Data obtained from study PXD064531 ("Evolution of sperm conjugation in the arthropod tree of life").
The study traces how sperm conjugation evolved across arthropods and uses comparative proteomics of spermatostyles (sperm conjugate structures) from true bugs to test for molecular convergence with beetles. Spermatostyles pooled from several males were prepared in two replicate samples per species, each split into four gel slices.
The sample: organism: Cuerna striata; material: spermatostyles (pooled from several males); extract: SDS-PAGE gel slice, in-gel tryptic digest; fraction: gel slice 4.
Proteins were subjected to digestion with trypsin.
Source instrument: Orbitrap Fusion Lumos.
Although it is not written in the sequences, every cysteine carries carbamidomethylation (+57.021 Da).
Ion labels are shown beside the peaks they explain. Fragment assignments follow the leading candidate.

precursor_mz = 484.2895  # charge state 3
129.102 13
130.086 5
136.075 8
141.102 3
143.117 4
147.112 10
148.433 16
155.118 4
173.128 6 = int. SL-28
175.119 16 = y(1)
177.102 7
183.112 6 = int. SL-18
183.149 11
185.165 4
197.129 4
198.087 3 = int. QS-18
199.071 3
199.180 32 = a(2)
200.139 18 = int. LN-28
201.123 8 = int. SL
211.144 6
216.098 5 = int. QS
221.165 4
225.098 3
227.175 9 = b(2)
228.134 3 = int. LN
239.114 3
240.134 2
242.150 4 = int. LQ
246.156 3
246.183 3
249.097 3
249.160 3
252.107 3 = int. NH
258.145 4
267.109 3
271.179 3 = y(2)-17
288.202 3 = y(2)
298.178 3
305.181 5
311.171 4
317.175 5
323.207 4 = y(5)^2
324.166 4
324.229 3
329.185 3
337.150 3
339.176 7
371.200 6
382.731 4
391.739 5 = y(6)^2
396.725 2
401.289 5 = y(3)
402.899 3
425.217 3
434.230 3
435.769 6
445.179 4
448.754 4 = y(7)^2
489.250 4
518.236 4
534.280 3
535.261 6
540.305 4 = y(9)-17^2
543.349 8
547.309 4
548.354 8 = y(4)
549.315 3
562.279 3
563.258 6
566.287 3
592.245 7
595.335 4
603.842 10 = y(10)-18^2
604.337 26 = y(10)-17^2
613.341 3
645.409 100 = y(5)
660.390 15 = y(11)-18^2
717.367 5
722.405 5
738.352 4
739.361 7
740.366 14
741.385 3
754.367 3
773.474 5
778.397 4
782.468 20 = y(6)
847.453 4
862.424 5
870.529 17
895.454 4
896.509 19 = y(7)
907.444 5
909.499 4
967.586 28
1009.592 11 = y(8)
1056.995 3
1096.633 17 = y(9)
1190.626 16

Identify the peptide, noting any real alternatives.
#1 LLQSLNHPFIIR - firm

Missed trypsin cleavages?
Missed cleavages: none.

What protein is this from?
Protein kinase domain-containing protein (g.27745, A0A1B6GF58, Cuerna arida), residues 110 to 121; number of other genes with the same peptide: 1.

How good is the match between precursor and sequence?
By calculation the m/z is 484.2891, which means an error of +0.7 ppm.

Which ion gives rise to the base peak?
The peak at m/z 645.409 is y(5): the last 5 residues (PFIIR), charge 1+.